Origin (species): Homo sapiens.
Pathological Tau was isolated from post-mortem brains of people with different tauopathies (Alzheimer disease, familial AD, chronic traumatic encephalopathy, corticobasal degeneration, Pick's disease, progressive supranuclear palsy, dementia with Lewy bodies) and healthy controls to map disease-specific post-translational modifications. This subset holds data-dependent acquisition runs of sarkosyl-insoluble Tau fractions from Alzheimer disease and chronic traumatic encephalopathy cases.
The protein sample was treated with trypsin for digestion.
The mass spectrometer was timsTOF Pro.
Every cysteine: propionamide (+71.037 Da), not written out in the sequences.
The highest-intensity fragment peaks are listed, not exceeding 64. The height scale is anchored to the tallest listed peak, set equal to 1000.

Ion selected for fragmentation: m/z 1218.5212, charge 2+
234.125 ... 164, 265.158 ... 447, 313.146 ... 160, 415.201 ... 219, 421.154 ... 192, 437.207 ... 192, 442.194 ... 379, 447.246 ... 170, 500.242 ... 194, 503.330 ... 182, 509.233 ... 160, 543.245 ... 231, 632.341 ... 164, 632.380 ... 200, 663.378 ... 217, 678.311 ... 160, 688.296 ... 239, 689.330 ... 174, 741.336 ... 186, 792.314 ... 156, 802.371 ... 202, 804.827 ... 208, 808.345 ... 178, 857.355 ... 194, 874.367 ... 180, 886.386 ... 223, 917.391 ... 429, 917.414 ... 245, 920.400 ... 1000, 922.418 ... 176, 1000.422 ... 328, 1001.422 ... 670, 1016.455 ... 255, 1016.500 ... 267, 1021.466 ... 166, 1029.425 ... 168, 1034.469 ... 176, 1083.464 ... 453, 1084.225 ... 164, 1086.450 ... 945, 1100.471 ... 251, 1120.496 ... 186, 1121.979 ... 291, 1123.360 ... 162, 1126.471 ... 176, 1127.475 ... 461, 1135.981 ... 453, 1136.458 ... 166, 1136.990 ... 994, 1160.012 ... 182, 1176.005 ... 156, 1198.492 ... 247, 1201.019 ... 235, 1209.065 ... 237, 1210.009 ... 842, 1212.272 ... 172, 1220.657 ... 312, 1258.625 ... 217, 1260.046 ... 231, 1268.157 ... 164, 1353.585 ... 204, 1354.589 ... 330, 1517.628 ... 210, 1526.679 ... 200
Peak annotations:
ion	m/z
b8	920.400
b18++	1086.450
p-NH3++	1210.009
b19-NH3++	1127.475
b9	1083.464
b19++	1135.981
y2	265.158
y8	917.391
b4	442.194
y11 isotope	1354.589
b16++	1000.422
y9	1016.455
b6-H2O	688.296
b5	543.245
y11	1353.585
y7	802.371
y4	437.207
y13++	808.345
y18++	1126.471
b3	313.146
What it could be:
1. SPQETYDVYCYVDHLDGDVF: very strong
PTMs: only the fixed ones; Mass error: +0.6 ppm; Explained intensity: 44%; Protein: Versican core protein (VCAN, P13611); Residues: 234-253; Taxon: Homo sapiens; Specificity: one end was not made by the enzyme